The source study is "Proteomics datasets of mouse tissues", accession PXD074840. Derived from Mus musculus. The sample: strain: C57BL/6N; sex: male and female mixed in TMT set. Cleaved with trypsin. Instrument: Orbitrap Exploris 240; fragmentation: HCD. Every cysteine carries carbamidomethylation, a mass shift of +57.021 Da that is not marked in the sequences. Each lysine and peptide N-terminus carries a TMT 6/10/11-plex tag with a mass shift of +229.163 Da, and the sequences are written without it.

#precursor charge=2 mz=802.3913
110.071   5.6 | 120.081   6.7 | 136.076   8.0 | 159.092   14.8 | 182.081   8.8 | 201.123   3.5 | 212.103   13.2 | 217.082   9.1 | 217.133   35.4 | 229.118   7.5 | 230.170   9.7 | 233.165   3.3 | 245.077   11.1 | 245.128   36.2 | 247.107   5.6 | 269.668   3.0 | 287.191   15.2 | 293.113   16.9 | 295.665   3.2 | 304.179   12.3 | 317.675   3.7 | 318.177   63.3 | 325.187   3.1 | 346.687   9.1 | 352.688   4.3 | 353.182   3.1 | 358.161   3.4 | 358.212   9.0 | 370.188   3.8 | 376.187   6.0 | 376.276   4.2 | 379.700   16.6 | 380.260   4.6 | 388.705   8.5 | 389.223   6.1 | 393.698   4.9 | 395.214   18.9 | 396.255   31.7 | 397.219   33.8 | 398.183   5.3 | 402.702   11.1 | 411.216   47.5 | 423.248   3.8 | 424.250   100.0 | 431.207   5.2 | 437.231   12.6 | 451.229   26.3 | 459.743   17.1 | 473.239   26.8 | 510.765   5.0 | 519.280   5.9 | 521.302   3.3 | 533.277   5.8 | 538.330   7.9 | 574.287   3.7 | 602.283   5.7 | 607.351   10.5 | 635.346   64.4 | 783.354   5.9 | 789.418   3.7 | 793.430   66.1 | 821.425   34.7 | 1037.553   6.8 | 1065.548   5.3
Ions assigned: imm. H = 110.07; imm. F = 120.08; imm. Y = 136.08; imm. W = 159.09; y_1 = 182.08; int(LD-28) = 201.12; int(PN) = 212.10; int(DE-28) = 217.08; int(PF-28) = 217.13; int(LD) = 229.12; cleaved tag = 230.17; int(DE) = 245.08; int(PF) = 245.13; b_1 = 287.19; y_2-18 = 293.11; int(LDE) = 358.16; int(PFL) = 358.21; int(FLD) = 376.19; a_2 = 396.26; int(PNW) = 398.18; b_5-17^2 = 402.70; b_5^2 = 411.22; b_2 = 424.25; int(WPF) = 431.21; b_6-17^2 = 451.23; b_6^2 = 459.74; int(PFLD) = 473.24; b_3 = 521.30; b_7^2 = 533.28; int(PFLDE) = 602.28; a_4 = 607.35; b_4 = 635.35; y_6 = 783.35; a_5 = 793.43; b_5 = 821.43; a_7 = 1037.55; b_7 = 1065.55
Assignment: GHPNWPFLDEY, 0.99
Elemental formula: C74[13C]4H103N16[15N]O20
Precursor error: +0.7 ppm
Share of listed intensity explained: 73%
Bond coverage: 8 of 10
From protein: Aldo-keto reductase family 1 member C21 (Akr1c21, Q91WR5)
Position in protein: 313-323
Precursor neutral mass: 1602.768 Da
Order not fixed by the main ion series: L8-E10